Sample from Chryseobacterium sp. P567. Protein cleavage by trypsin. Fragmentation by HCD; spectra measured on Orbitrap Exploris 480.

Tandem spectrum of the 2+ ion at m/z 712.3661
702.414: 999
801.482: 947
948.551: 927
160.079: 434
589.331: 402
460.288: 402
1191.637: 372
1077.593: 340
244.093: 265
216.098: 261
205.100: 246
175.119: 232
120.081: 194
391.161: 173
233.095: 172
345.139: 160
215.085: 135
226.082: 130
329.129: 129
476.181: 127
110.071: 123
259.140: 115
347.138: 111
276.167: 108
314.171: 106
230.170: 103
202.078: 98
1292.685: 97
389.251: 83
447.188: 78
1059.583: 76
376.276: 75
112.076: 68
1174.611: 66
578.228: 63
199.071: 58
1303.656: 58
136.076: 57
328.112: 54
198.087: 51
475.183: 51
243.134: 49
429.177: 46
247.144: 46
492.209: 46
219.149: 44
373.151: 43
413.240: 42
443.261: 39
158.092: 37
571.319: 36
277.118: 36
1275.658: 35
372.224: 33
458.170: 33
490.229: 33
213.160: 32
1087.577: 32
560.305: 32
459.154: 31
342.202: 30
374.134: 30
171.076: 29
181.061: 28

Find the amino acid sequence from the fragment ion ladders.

The neutral mass calculated from the precursor m/z 712.3661 and charge 2+ is 1422.718 Da.

y ions read from the C-terminal end; the starting point is water plus a proton (19.018):
y1 175.119: +156.101 = R
y2 276.167: +101.048 = T
y3 389.251: +113.084 = L/I
y4 460.288: +71.037 = A
y5 589.331: +129.043 = E
y6 702.414: +113.083 = L/I
y7 801.482: +99.068 = V
y8 948.551: +147.069 = F
y9 1077.593: +129.042 = E
y10 1191.637: +114.044 = N
y11 1292.685: +101.048 = T
Subtracting the last y ion from MH+: 131.04 = M

Reading the b ions from the N-terminus, with a proton (1.007) as the start:
b2 233.095: +232.088 = tentatively M + T, order unknown
b3 347.138: +114.043 = N
b4 476.181: +129.043 = E

This spectrum was matched to MTNEFVLEAITR, which has a computed mass of 1422.718 Da. Note that the steps do not separate L from I.

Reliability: 99%
Ions assigned:
| m/z | ion |
|---|---|
| 175.119 | y1 |
| 276.167 | y2 |
| 389.251 | y3 |
| 460.288 | y4 |
| 589.331 | y5 |
| 702.414 | y6 |
| 801.482 | y7 |
| 948.551 | y8 |
| 1077.593 | y9 |
| 1191.637 | y10 |
| 1292.685 | y11 |
| 233.095 | b2 |
| 347.138 | b3 |
| 476.181 | b4 |
| 158.092 | y1-NH3 |
| 259.140 | y2-NH3 |
| 372.224 | y3-NH3 |
| 443.261 | y4-NH3 |
| 571.319 | y5-H2O |
| 1059.583 | y9-H2O |
| 1174.611 | y10-NH3 |
| 1275.658 | y11-NH3 |
| 215.085 | b2-H2O |
| 329.129 | b3-H2O |
| 458.170 | b4-H2O |
| 459.154 | b4-NH3 |
| 205.100 | a2 |
| 198.087 | int TN-H2O |
| 213.160 | int VL |
| 216.098 | int TN |
| 219.149 | int FV-CO |
| 226.082 | int NE-H2O |
| 243.134 | int LE |
| 244.093 | int NE |
| 247.144 | int FV |
| 277.118 | int EF |
| 314.171 | int LEA |
| 342.202 | int VLE |
| 345.139 | int TNE |
| 373.151 | int NEF-H2O |
| 391.161 | int NEF |
| 413.240 | int VLEA |
| 490.229 | int NEFV |
| 492.209 | int TNEF |
| 120.081 | immonium F |